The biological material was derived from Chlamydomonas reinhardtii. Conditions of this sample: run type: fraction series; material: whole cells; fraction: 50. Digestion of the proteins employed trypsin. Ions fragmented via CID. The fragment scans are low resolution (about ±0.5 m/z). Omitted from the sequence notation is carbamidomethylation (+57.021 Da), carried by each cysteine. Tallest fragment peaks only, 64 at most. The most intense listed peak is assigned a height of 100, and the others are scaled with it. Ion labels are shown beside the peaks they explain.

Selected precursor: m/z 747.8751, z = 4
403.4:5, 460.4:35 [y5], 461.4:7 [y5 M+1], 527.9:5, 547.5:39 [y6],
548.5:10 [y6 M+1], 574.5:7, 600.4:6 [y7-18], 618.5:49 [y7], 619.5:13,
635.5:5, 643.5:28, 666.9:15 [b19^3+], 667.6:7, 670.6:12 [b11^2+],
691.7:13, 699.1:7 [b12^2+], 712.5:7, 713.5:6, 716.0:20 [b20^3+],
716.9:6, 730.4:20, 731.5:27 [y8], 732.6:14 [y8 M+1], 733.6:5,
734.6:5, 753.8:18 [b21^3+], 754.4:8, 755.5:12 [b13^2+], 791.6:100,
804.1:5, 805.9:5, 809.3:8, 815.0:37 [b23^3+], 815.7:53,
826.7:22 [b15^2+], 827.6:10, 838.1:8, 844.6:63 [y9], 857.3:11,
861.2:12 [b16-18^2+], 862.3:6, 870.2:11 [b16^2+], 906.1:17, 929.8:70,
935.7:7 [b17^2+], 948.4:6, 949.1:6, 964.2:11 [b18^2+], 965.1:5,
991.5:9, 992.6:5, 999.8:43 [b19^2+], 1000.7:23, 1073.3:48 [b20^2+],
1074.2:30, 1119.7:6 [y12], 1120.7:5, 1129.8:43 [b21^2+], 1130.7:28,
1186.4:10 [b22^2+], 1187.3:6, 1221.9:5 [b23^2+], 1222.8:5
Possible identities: {"HIRPDVSTCCIGLAASMGAFILASGQAGK": "very high"}
Modified residues: only the fixed ones; Elemental formula: C127H210N38O39S3; Theoretical neutral mass: 2987.4780 Da; Precursor error: -2.2 ppm; Intensity explained: 51%; Source protein: ATP-dependent Clp protease proteolytic subunit (CHLRE_12g486100v5, A8IL21); Residues: 134-162; Species: Chlamydomonas reinhardtii; Neutral mass: 2987.471 Da; Order not shown by the fragments: H1-I11, G25-K29